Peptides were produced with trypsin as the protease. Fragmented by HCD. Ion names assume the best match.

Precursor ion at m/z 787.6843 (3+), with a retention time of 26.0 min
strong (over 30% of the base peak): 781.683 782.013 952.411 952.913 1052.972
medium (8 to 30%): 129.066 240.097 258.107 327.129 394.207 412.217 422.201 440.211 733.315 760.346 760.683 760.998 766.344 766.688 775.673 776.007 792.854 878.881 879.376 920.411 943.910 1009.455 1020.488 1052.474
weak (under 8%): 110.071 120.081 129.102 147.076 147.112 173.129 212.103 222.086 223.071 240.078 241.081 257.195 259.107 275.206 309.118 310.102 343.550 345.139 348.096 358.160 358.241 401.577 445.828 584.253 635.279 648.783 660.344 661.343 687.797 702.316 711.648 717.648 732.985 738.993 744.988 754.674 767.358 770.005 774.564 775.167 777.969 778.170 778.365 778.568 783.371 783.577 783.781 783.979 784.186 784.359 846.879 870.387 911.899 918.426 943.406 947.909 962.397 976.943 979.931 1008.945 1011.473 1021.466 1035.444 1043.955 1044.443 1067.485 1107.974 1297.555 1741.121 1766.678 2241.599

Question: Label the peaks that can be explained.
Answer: p-NH3+++ 782.013; p-H2O+++ 781.683; y15++ iso1 952.913; y17++ iso1 1052.972; y15++ 952.411; y12++ 792.854; y14++ iso1 879.376; y17++ 1052.474; b3-H2O 327.129; b2-H2O 240.097; y15-CH4SO++ 920.411; y14++ 878.881; b2 258.107; b4-H2O 440.211; y16++ iso1 1009.455; p-CH4SO+++ 766.344; y15-NH3++ 943.910; y17-NH3++ 1043.955; b3 345.139; y14-CH4SO++ 846.879; y15-H2O++ 943.406; y16++ 1008.945; y1-H2O 129.102; b2-NH3 241.081; y2 275.206; b18++ 1107.974; y7 918.426; b10-H2O++ 584.253; y1 147.112; b11-H2O++ 648.783; b11-NH3 1297.555; y5 660.344; Imm-H 110.071; Imm-F 120.081; y3-CH4SO 358.241; y2-H2O 257.195

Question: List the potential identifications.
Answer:
#1 EQSIFGDHRDEEEETHM(+15.99)KK - 99%

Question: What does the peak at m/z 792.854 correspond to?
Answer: The peak at m/z 792.854 comes from y12++, that is, the last 12 residues (HRDEEEETHMKK), charge 2+.

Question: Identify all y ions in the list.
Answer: y1, y2, y5, y7, y12, y14, y15, y16 and y17.

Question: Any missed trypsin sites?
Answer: Missed sites: 2, after R9 and K18.